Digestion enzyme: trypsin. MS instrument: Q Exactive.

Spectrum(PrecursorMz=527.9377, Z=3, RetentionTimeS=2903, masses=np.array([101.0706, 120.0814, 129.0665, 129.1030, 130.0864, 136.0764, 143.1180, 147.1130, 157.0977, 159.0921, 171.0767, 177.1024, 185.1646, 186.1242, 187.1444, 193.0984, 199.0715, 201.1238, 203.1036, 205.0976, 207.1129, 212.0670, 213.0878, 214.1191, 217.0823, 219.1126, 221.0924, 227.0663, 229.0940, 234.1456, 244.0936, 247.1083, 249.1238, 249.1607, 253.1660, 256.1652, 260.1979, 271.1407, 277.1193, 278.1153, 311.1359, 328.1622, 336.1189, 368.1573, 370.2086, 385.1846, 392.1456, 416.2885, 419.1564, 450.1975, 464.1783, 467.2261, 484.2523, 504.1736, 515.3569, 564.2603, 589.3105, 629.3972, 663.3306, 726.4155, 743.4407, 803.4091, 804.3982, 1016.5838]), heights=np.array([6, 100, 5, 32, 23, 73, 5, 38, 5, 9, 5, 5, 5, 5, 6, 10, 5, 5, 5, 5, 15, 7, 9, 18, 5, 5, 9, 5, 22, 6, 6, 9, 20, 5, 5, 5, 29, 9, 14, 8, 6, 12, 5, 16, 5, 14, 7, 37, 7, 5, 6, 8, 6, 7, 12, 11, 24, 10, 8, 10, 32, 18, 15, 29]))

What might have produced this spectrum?
FEDGYGAVNNVGVIK, 0.99

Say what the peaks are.
int(GA-CO) 101.0706 | imm. F 120.0814 | int(GA) 129.0665 | y1-H2O 129.1030 | y1-NH3 130.0864 | imm. Y 136.0764 | y1 147.1130 | int(VG) 157.0977 | int(VN-CO) 186.1242 | int(GY-CO) 193.0984 | int(VN) 214.1191 | int(GY) 221.0924 | int(NN) 229.0940 | a2 249.1238 | int(VGV) 256.1652 | y2 260.1979 | int(NVG) 271.1407 | b2 277.1193 | int(GYG) 278.1153 | int(VNN) 328.1622 | int(DGY) 336.1189 | int(NVGV) 370.2086 | int(NNVG) 385.1846 | b3 392.1456 | y4 416.2885 | y5 515.3569 | y6 629.3972 | y7-NH3 726.4155 | y7 743.4407
Probable co-eluting peptide: LRGFDVDLVDQSSK [z=3] - y2 234.1456 | y5 564.2603 | b5 589.3105 | y6 663.3306 | b7 803.4091